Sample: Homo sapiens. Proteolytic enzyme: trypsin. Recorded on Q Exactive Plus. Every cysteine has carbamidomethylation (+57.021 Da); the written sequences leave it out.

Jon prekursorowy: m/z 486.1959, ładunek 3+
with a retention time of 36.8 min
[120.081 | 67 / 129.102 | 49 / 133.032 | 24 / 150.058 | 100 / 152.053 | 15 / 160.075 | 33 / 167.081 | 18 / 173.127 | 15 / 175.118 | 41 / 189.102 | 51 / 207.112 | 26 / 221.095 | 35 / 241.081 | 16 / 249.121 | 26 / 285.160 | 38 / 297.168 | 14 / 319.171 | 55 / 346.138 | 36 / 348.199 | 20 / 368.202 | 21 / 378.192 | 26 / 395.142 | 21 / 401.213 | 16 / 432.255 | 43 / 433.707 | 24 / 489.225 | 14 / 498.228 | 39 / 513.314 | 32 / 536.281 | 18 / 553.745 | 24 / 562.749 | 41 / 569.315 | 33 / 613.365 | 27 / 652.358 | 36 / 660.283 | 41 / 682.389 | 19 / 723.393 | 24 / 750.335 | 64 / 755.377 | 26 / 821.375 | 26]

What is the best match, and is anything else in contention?
S(ph)FEEEGEHLGSR (confidence 99%)

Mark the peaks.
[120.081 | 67 immonium F / 129.102 | 49 unassigned / 133.032 | 24 unassigned / 150.058 | 100 unassigned / 152.053 | 15 unassigned / 160.075 | 33 unassigned / 167.081 | 18 unassigned / 173.127 | 15 unassigned / 175.118 | 41 y1 / 189.102 | 51 unassigned / 207.112 | 26 unassigned / 221.095 | 35 unassigned / 241.081 | 16 unassigned / 249.121 | 26 unassigned / 285.160 | 38 y5^2+ / 297.168 | 14 unassigned / 319.171 | 55 y3 / 346.138 | 36 b3-H3PO4 / 348.199 | 20 unassigned / 368.202 | 21 unassigned / 378.192 | 26 y7^2+ / 395.142 | 21 unassigned / 401.213 | 16 unassigned / 432.255 | 43 y4 / 433.707 | 24 y8-H2O^2+ / 489.225 | 14 unassigned / 498.228 | 39 y9-H2O^2+ / 513.314 | 32 unassigned / 536.281 | 18 unassigned / 553.745 | 24 unassigned / 562.749 | 41 y10-H2O^2+ / 569.315 | 33 y5 / 613.365 | 27 unassigned / 652.358 | 36 unassigned / 660.283 | 41 unassigned / 682.389 | 19 unassigned / 723.393 | 24 unassigned / 750.335 | 64 unassigned / 755.377 | 26 y7 / 821.375 | 26 unassigned]

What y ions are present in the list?
y1, y3, y4, y5 and y7.

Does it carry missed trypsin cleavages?
Zero.

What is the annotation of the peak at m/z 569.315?
The peak at m/z 569.315 is y5: the last 5 residues (HLGSR), charge 1+.

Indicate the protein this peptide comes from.
Oxysterol-binding protein-related protein 1 (OSBPL1A, Q9BXW6), residues 499 to 510.